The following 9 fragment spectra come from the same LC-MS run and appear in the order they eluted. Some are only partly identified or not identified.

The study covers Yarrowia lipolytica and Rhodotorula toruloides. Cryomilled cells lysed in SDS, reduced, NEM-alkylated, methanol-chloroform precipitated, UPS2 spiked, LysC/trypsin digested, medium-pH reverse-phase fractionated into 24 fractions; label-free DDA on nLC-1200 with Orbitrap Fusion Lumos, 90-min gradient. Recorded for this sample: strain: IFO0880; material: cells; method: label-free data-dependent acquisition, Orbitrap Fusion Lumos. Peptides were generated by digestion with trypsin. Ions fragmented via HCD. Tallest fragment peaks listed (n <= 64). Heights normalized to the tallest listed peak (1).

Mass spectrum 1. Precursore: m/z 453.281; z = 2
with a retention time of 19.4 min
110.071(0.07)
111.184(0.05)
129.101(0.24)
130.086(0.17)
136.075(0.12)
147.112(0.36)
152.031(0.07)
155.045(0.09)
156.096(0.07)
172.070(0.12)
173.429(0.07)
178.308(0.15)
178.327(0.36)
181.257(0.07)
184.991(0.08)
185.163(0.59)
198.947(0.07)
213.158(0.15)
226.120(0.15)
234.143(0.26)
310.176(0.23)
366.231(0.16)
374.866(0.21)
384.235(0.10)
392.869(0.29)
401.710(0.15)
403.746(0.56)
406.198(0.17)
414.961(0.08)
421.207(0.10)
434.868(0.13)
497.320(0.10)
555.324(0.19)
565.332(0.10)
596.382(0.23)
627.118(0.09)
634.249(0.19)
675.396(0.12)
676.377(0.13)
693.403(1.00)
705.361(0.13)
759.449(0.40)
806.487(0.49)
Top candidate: VLQRVYK
Match probability: 75%
Peak identities:
129.10 y1-H2O
130.09 y1-NH3
136.08 imm. Y
147.11 y1
185.16 a2
213.16 b2
310.18 y2
384.24 internal QRV
403.75 y6^2
497.32 b4
596.38 b5
676.38 y5-NH3
693.40 y5
759.45 b6
806.49 y6

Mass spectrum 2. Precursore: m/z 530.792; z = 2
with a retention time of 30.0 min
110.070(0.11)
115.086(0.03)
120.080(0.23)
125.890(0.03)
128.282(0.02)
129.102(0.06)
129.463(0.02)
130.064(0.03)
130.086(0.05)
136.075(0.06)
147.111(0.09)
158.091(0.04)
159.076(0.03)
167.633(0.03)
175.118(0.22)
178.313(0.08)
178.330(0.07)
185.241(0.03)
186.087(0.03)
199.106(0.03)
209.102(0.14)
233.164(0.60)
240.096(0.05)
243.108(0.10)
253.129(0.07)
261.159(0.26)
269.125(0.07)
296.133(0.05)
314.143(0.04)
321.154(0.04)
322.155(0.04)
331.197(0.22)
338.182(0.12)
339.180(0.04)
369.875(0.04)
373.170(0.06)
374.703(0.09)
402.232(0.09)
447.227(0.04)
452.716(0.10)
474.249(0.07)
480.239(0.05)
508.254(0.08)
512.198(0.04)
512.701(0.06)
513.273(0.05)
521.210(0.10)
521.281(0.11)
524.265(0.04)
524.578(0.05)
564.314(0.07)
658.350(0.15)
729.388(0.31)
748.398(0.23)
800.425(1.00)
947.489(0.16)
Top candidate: LFAAQQAPSK
Match probability: 98%
Peak identities:
120.08 imm. F
129.10 y1-H2O
130.09 y1-NH3
147.11 y1
233.16 a2
261.16 b2
331.20 y3
402.23 y4
474.25 y9^2
513.27 b5-H2O
658.35 y6
729.39 y7
800.43 y8
947.49 y9

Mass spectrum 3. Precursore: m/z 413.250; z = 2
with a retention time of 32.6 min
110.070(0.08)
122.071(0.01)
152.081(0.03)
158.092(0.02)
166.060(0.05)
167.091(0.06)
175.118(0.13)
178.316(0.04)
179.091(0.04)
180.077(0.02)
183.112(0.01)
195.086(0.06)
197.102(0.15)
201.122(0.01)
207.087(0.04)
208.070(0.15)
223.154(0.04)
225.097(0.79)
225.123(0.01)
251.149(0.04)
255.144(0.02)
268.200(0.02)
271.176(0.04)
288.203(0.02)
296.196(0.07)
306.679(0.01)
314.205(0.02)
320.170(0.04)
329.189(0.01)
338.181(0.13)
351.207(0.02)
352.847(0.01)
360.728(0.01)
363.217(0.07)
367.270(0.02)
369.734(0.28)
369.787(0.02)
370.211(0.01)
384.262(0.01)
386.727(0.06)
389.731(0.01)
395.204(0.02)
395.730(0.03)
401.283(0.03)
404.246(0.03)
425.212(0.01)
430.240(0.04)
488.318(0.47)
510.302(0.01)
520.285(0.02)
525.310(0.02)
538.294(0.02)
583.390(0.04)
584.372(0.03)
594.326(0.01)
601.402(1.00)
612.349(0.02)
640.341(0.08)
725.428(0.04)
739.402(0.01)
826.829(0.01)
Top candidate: SHLSLIR
Match probability: 90%
Peak identities:
110.07 imm. H
158.09 y1-NH3
175.12 y1
183.11 internal LS-H2O
197.10 a2
201.12 internal LS
207.09 b2-H2O
223.15 internal HL-CO
225.10 b2
251.15 internal HL
271.18 y2-NH3
288.20 y2
296.20 internal LSL-H2O
314.21 internal LSL
320.17 b3-H2O
338.18 b3
360.73 y6-H2O^2
369.73 y6^2
384.26 y3-NH3
401.28 y3
404.25 prec-H2O^2
425.21 b4
488.32 y4
510.30 a5
520.29 b5-H2O
538.29 b5
583.39 y5-H2O
584.37 y5-NH3
601.40 y5

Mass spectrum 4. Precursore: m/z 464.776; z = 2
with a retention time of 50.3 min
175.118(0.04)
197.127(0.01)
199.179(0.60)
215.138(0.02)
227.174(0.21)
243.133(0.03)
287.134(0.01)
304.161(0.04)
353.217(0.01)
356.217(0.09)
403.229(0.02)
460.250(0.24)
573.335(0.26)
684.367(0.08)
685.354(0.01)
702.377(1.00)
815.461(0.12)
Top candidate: LIELGVER
Match probability: 99%
Peak identities:
175.12 y1
199.18 a2
215.14 internal IE-CO
227.17 b2
243.13 internal IE
287.13 y2-NH3
304.16 y2
356.22 b3
403.23 y3
460.25 y4
573.34 y5
684.37 y6-H2O
685.35 y6-NH3
702.38 y6
815.46 y7

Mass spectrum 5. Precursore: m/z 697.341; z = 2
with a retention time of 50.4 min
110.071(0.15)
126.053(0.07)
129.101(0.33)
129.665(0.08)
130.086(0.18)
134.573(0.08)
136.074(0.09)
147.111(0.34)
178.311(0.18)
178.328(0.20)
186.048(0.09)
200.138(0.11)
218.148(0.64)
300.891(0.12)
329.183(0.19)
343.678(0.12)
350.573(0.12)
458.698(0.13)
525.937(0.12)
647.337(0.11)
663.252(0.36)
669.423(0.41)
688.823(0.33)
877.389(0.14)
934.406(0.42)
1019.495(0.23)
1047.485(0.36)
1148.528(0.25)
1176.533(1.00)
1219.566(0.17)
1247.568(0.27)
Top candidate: RYC[Nethylmaleimide]DITGLEAK
Match probability: 95%
Peak identities:
129.10 y1-H2O
130.09 y1-NH3
136.07 imm. Y
147.11 y1
200.14 y2-H2O
218.15 y2
329.18 y3-H2O
458.70 b7-H2O^2
663.25 b4
688.82 prec-NH3^2
877.39 b6
934.41 b7
1019.50 a8
1047.49 b8
1148.53 a9
1176.53 b9
1219.57 y10-H2O
1247.57 b10

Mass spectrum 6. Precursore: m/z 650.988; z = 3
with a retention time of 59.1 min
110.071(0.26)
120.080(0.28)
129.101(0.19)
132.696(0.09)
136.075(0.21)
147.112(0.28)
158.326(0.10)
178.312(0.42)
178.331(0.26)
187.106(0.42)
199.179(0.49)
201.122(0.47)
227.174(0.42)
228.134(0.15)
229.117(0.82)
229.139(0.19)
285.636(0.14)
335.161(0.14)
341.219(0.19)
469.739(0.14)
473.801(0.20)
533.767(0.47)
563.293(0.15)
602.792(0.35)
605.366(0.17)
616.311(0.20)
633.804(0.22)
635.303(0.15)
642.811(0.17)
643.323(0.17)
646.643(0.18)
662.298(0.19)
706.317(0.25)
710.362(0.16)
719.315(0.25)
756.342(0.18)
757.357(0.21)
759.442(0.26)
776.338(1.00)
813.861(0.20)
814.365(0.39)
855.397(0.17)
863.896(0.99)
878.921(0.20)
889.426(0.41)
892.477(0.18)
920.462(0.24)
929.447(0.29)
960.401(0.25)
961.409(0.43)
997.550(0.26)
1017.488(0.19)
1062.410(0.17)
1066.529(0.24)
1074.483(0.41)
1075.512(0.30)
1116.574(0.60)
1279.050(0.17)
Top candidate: no reliable match

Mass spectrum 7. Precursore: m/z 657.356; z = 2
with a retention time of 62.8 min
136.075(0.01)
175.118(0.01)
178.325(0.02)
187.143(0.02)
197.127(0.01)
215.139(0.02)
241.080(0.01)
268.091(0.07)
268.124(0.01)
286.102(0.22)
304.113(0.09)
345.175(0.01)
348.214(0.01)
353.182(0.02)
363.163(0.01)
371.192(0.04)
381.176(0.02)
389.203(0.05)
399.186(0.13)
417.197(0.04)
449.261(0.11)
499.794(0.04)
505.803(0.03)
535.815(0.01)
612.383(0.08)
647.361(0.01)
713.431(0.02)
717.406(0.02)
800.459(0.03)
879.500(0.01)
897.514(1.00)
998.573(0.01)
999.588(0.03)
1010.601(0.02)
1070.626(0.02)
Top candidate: unidentified

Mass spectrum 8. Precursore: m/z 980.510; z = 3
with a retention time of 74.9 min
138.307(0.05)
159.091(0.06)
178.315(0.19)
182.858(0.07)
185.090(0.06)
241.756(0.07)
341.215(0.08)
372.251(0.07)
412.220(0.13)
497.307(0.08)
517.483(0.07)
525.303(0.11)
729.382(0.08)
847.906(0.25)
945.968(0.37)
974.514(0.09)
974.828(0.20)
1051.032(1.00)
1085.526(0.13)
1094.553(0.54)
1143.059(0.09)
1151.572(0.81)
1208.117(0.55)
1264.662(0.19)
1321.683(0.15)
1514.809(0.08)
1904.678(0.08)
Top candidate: unassigned

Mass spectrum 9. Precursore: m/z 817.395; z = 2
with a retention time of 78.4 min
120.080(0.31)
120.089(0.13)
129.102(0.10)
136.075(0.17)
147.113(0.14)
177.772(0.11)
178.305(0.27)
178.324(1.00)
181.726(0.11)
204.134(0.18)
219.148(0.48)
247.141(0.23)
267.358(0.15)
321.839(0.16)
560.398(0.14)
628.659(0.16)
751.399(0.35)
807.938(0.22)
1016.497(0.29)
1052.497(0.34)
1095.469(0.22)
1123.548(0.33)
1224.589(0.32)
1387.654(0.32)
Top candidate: FVYTADWGETFIGK
Match probability: 95%
Organism: Rhodotorula toruloides
Peak identities:
120.08 imm. F
129.10 y1-H2O
136.08 imm. Y
147.11 y1
204.13 y2
219.15 a2
247.14 b2
751.40 y7
1052.50 y9
1123.55 y10
1224.59 y11
1387.65 y12